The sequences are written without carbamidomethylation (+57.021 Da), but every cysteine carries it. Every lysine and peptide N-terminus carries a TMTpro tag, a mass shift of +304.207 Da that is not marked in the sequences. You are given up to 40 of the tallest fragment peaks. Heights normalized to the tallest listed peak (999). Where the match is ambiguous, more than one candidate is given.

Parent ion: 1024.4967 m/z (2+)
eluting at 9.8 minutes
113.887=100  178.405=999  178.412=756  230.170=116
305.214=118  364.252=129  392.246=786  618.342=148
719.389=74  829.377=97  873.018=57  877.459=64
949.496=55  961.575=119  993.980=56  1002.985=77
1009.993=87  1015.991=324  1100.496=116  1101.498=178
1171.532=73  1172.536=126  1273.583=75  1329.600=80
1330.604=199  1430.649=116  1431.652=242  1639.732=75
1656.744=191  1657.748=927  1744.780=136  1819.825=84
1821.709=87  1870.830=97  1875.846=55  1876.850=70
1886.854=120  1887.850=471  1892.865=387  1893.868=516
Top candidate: SPETGTAGGSSTASYSAGR (confidence 90%)
PTMs: only the fixed ones
Monoisotopic mass: 2046.9779 Da
Precursor error: +0.5 ppm
Stretches of unproven order: P2-E3, G5-T6, G8-R19
Ion assignments:
  1100.496 y12
  1171.532 y13
  1329.600 y15
  1430.649 y16
  1656.744 y18
  392.246 b1
  618.342 b3
  719.389 b4
  877.459 b6
  1639.732 y18-NH3
  364.252 a1
  1015.991 p-NH3^2+
  305.214 cleaved tag

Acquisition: Sample species: Homo sapiens. The peptides come from proteins digested with trypsin. Spectra from Orbitrap Fusion Lumos, fragmentation method HCD.